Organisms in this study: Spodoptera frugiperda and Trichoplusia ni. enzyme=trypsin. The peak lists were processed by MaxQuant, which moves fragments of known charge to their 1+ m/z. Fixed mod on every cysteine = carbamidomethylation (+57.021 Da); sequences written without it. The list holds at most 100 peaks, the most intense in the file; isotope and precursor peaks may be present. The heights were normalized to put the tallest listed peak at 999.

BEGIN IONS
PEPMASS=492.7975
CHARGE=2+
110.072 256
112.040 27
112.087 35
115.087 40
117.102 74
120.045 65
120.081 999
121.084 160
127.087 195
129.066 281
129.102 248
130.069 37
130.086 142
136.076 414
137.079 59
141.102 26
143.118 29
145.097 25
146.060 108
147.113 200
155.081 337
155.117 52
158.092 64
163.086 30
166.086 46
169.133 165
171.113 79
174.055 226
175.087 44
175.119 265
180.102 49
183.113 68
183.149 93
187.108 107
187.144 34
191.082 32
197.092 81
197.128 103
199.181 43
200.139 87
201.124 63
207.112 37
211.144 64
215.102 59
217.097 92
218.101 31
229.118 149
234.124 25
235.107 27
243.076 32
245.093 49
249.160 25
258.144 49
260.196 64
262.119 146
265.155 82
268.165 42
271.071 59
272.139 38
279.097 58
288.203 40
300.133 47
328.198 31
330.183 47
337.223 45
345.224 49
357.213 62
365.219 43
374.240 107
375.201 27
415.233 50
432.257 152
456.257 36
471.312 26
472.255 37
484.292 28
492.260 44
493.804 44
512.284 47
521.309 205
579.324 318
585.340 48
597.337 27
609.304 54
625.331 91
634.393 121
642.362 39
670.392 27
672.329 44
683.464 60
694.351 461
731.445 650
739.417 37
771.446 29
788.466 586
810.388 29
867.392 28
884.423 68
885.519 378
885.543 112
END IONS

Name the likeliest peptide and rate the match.
VPGPLFNLK - 99%

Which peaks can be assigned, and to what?
imm(F) = 120.081; imm(F) isotope = 121.084; y(1)-H2O = 129.102; y(1)-NH3 = 130.086; y(1) = 147.113; a(2) = 169.133; b(2) = 197.128; y(2) = 260.196; internal GPL = 268.165; y(3)-NH3 = 357.213; internal PGPL = 365.219; y(3) = 374.240; internal LFN = 375.201; internal GPLF = 415.233; internal PLFN = 472.255; internal PGPLF = 512.284; y(4) = 521.309; internal PLFNL = 585.340; y(5) = 634.393; y(6) = 731.445; y(7)-NH3 = 771.446; y(7) = 788.466; y(8) = 885.519

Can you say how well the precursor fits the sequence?
By calculation the m/z is 492.7975, which means an error of 0.0 ppm.

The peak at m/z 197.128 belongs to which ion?
The m/z 197.128 peak is b(2), meaning the first 2 residues (VP), charge 1+.

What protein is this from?
Calcineurin-binding protein cabin-1-like (LOC118277844, A0A9R0DGQ6, Spodoptera frugiperda), residues 74 to 82 (shared; other genes: 2).